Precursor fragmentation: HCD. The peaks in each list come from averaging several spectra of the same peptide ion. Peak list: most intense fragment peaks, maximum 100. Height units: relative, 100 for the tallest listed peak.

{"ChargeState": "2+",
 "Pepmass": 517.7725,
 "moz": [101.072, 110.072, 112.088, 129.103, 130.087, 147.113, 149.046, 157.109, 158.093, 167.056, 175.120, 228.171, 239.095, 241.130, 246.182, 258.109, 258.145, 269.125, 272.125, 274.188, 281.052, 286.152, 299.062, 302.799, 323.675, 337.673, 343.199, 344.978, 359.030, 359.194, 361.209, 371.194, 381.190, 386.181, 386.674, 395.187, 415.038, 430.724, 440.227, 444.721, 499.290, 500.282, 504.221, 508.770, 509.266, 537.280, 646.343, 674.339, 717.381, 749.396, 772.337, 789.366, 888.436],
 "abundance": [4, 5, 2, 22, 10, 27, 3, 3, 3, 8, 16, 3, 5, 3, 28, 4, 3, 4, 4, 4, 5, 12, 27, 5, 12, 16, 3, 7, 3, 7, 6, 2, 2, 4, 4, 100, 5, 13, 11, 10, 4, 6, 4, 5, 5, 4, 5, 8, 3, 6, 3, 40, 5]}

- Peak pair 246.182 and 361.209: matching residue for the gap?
  Difference 115.027, in line with aspartate (D) (residue mass 115.027).

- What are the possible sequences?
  {"REPGPHDVK": 0.99}

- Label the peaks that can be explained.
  [(395.187, "b7^2+"), (789.366, "b7"), (246.182, "y2"), (147.113, "y1"), (129.103, "y1-18"), (337.673, "b6^2+"), (286.152, "b2"), (440.227, "b4"), (130.087, "y1-17"), (444.721, "b8^2+"), (674.339, "b6"), (361.209, "y3"), (749.396, "y7"), (646.343, "a6"), (110.072, "H immonium"), (509.266, "precursor-17^2+"), (508.770, "precursor-18^2+"), (888.436, "b8"), (386.181, "b7-18^2+"), (504.221, "internal-PGPHD"), (386.674, "b7-17^2+"), (269.125, "b2-17"), (537.280, "b5"), (228.171, "y2-18"), (772.337, "b7-17"), (343.199, "y3-18"), (112.088, "R-17 immonium")]

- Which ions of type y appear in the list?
  y1, y2, y3 and y7.

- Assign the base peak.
  That's b7^2+ at m/z 395.187, in other words the first 7 residues (REPGPHD), charge 2+.

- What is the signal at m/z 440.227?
  m/z: 440.227 | Ion: b4 | Description: the first 4 residues (REPG), charge 1+

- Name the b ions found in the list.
  b2, b4, b5, b6, b7 and b8.